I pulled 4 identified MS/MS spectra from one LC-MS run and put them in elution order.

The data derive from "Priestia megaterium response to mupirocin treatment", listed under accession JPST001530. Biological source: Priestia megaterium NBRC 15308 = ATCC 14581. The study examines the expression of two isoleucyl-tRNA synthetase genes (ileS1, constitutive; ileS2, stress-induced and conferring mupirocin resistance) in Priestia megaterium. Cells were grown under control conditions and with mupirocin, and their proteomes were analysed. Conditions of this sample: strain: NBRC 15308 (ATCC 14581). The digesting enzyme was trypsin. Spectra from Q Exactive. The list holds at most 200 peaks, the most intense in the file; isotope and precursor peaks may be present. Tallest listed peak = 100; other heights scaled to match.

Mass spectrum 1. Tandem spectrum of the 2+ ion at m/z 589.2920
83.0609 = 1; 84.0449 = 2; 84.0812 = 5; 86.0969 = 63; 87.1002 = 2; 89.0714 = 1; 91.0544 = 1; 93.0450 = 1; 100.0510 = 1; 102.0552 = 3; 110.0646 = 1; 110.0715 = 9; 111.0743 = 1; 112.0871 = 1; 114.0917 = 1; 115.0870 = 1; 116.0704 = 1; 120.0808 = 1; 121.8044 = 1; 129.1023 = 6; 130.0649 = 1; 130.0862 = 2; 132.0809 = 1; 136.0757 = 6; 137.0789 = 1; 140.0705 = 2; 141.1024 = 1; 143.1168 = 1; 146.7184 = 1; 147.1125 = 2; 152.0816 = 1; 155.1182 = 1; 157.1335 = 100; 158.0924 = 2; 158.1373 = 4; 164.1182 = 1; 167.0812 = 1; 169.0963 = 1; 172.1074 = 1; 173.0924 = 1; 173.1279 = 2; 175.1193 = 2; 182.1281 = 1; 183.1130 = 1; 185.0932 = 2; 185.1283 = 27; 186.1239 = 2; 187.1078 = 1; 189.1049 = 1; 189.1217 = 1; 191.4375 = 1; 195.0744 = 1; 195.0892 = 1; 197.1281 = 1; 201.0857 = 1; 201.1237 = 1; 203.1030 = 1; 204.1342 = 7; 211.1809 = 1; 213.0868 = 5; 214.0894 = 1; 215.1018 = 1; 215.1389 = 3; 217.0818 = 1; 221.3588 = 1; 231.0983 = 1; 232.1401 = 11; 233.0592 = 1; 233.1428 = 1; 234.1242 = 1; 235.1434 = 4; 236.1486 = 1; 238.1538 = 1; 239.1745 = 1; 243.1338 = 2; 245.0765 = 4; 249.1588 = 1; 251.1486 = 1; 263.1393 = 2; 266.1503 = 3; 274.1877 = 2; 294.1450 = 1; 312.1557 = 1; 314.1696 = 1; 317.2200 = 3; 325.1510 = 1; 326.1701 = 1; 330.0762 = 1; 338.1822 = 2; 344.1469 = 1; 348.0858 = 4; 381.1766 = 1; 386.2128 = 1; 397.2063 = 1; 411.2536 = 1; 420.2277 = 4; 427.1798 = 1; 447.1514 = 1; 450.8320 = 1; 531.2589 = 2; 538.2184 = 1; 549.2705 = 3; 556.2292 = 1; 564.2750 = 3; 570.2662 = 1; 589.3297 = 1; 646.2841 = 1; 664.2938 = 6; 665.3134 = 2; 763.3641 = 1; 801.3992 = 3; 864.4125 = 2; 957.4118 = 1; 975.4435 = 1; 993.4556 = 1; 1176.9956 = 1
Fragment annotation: 157.1335: a2, 86.0969: immonium L/I, 185.1283: b2, 204.1342: y2, 664.2938: y6, 129.1023: y1-H2O, 213.0868: internal ET-H2O, 84.0812: immonium K-NH3, 158.1373: a2 13C, 245.0765: internal DE, 420.2277: y4, 348.0858: internal DEC, 215.1389: internal IE-CO, 549.2705: y5, 102.0552: immonium E, 317.2200: y3, 147.1125: y1, 130.0862: y1-NH3, 84.0449: immonium E-H2O, 186.1239: y2-H2O, 87.1002: immonium L/I 13C, 243.1338: internal IE, 864.4125: y8, 531.2589: y5-H2O, 173.1279: internal TV-CO, 217.0818: internal DE-CO, 187.1078: y2-NH3, 397.2063: b4-H2O, 215.1018: internal VD, 330.0762: internal DEC-H2O, 314.1696: b3, 183.1130: internal TV-H2O, 201.1237: internal TV, 231.0983: internal ET, 763.3641: y7, 203.1030: internal ET-CO, 344.1469: internal VDE, 646.2841: y6-H2O, 993.4556: y9, 447.1514: internal VDEC, 214.0894: internal ET-H2O 13C, 975.4435: y9-H2O, 233.0592: internal EC
Match: AIETVDECLGK
Probability: 0.99
Bond coverage: 9 of 10

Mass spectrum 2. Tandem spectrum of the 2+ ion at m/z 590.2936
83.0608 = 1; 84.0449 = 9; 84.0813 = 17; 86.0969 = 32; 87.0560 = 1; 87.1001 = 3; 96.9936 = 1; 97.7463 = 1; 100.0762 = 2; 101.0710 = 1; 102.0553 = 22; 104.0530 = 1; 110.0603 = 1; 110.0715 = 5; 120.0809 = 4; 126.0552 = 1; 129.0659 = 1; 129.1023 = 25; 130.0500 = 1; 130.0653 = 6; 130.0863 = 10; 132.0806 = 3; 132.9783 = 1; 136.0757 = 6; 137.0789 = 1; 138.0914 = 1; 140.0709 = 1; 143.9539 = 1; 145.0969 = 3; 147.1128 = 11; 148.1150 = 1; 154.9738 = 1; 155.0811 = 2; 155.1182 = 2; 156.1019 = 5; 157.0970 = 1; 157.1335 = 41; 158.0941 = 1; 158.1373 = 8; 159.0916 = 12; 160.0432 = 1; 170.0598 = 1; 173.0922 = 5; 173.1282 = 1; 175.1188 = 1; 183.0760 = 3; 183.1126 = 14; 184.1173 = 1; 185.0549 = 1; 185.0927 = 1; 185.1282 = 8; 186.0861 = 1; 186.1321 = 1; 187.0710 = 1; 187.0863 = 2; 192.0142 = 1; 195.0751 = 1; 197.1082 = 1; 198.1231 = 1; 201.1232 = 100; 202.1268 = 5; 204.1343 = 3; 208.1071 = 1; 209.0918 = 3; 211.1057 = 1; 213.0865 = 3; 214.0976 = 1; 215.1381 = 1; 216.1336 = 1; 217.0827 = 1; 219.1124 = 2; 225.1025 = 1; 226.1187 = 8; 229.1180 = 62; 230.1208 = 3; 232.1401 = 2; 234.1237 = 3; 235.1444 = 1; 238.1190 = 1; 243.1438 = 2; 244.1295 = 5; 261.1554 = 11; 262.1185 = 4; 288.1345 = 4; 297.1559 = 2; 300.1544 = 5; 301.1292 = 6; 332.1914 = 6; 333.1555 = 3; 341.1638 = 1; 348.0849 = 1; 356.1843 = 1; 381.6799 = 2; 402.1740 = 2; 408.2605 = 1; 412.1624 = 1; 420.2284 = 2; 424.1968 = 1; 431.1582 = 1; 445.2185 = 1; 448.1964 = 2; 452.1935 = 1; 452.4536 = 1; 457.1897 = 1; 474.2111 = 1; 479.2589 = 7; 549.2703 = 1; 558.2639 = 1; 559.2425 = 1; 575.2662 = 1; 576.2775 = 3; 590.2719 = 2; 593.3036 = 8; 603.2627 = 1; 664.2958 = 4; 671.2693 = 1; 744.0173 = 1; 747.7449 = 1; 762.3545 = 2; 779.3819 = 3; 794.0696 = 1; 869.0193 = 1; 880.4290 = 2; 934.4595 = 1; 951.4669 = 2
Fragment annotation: 201.1232: a2, 229.1180: b2, 129.1023: y1-H2O, 102.0553: immonium E, 84.0813: immonium K-NH3, 159.0916: immonium W, 147.1128: y1, 261.1554: y2, 130.0863: y1-NH3, 84.0449: immonium E-H2O, 593.3036: y5, 479.2589: y4, 332.1914: y3, 301.1292: internal WN, 244.1295: y2-NH3, 173.0922: internal AT, 300.1544: b3, 202.1268: a2 13C, 120.0809: immonium F, 288.1345: internal TW, 262.1185: internal NF, 779.3819: y6, 333.1555: internal NFA, 230.1208: b2 13C, 234.1237: internal NF-CO, 145.0969: internal AT-CO, 576.2775: y5-NH3, 951.4669: y8, 297.1559: y5++, 448.1964: internal WNF, 243.1438: y2-H2O, 155.0811: internal AT-H2O, 762.3545: y6-NH3, 402.1740: internal TWN, 381.6799: y6-NH3++, 880.4290: y7, 219.1124: internal FA, 87.0560: immonium N, 186.0861: internal AN, 148.1150: y1 13C, 211.1057: b2-H2O
Match: VEATWNFANK
Probability: 0.99
Bond coverage: 8 of 9

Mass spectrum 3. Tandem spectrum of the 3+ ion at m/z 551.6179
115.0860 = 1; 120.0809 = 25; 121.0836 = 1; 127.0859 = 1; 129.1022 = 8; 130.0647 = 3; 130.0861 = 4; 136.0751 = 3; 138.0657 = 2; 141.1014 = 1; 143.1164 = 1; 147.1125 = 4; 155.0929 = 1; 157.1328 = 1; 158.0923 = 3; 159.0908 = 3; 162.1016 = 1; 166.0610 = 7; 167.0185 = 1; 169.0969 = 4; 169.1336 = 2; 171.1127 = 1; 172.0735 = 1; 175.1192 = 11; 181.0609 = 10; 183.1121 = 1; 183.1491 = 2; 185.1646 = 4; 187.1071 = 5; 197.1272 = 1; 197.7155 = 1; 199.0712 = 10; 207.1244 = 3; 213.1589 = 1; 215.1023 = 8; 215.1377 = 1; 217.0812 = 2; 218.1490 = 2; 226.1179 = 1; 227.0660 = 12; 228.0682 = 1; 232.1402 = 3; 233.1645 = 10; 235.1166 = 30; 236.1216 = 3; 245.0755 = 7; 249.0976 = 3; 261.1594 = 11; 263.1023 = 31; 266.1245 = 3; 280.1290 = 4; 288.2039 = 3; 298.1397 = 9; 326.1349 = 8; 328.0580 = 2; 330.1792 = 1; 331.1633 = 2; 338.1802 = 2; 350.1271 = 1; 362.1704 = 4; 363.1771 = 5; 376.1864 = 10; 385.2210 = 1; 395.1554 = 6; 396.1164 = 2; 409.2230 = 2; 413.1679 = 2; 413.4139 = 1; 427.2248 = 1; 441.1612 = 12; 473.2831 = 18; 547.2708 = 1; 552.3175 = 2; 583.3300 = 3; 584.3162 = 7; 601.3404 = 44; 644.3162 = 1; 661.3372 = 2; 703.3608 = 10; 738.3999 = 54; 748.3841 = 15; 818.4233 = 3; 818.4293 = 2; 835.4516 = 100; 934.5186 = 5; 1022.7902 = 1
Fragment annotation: 835.4516: y7, 738.3999: y6, 601.3404: y5, 263.1023: internal DF, 235.1166: internal PH, 120.0809: immonium F, 473.2831: y4, 227.0660: b2-H2O, 441.1612: b4-H2O, 175.1192: y1, 261.1594: internal FL, 376.1864: internal DFL, 233.1645: internal FL-CO, 215.1023: internal DV, 326.1349: b3-H2O, 584.3162: y5-NH3, 245.0755: b2, 187.1071: internal DV-CO, 363.1771: internal PHQ, 934.5186: y8, 362.1704: internal VDF, 185.1646: internal LV-CO, 288.2039: y2, 158.0923: y1-NH3, 266.1245: internal HQ, 236.1216: internal PH 13C, 207.1244: internal PH-CO, 661.3372: internal PHQANI, 217.0812: a2, 169.1336: internal VP-CO, 818.4293: y7-NH3, 197.1272: internal VP, 213.1589: internal LV, 385.2210: y3-NH3, 228.0682: b2-H2O 13C, 121.0836: immonium F 13C
Match: EDVDFLVPHQANIR
Probability: 0.99
Bond coverage: 8 of 13

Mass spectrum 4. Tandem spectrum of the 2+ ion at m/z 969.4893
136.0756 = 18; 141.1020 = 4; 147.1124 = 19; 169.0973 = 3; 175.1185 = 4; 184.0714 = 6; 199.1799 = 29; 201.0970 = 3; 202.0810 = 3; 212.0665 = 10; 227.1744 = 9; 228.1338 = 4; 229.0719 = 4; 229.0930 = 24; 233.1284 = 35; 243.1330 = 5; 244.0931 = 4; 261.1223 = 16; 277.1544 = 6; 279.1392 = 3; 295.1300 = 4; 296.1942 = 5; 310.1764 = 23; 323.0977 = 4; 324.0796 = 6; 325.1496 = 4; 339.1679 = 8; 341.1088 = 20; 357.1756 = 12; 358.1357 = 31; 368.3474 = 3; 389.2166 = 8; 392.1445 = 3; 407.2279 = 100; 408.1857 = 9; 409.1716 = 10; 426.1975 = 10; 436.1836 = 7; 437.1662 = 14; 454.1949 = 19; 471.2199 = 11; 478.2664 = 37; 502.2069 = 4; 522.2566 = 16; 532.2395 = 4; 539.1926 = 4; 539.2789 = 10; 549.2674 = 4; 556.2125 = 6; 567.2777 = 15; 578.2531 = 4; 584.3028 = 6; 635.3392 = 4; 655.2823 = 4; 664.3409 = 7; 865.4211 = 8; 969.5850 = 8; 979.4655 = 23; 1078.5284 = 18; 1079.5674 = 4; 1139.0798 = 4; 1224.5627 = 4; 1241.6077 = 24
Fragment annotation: 407.2279: y3, 478.2664: y4, 233.1284: internal PY-CO, 358.1357: internal NNE, 199.1799: a2, 229.0930: internal NN, 1241.6077: y10, 310.1764: y2, 979.4655: y8, 147.1124: y1, 136.0756: immonium Y, 1078.5284: y9, 261.1223: internal PY, 567.2777: b5-NH3, 357.1756: internal NEL, 471.2199: internal LNNE, 227.1744: b2, 339.1679: internal NEL-H2O, 865.4211: y7, 389.2166: y3-H2O, 664.3409: y5, 584.3028: b5, 184.0714: internal NS-H2O, 277.1544: internal LY, 243.1330: internal EL, 502.2069: internal NSNW, 1224.5627: y10-NH3, 244.0931: internal NE, 141.1020: internal AP-CO, 228.1338: internal LN, 201.0970: internal NN-CO, 202.0810: internal NS, 169.0973: internal AP
Match: LLNNELYVNSNWAPYK
Probability: 0.99
Bond coverage: 11 of 15